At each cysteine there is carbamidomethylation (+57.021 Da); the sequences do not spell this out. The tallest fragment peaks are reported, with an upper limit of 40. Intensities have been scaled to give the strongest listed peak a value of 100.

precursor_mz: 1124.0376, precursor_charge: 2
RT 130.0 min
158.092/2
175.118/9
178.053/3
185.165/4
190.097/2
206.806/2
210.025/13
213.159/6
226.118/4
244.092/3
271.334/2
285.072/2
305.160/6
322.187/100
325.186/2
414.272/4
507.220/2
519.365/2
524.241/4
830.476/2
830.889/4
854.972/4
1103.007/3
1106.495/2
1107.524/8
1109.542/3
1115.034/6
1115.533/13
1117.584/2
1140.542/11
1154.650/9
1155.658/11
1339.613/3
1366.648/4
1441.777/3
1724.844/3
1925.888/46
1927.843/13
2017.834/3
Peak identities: 322.187 -> y2, 1925.888 -> b16, 1115.533 -> prec-NH3++, 1140.542 -> y9, 175.118 -> y1, 1107.524 -> b9, 305.160 -> y2-NH3, 1115.034 -> prec-H2O++, 213.159 -> b2, 185.165 -> a2, 830.889 -> y13++, 1366.648 -> y11-NH3, 524.241 -> y4, 244.092 -> internal NE, 158.092 -> y1-NH3, 507.220 -> y4-NH3
Best match: IVMNENYSRPSFWVSDFR [strong]
Modified residues: none | Elemental formula: C102H147N27O29S | Calculated mass: 2246.0579 Da | Precursor mass error: +1.2 ppm | Explained intensity: 70% | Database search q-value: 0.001

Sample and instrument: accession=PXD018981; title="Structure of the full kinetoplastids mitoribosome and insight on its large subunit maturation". Organisms in this study: Leishmania tarentolae and Trypanosoma cruzi cruzi. Cleavage enzyme: trypsin. Spectrometer: Q Exactive.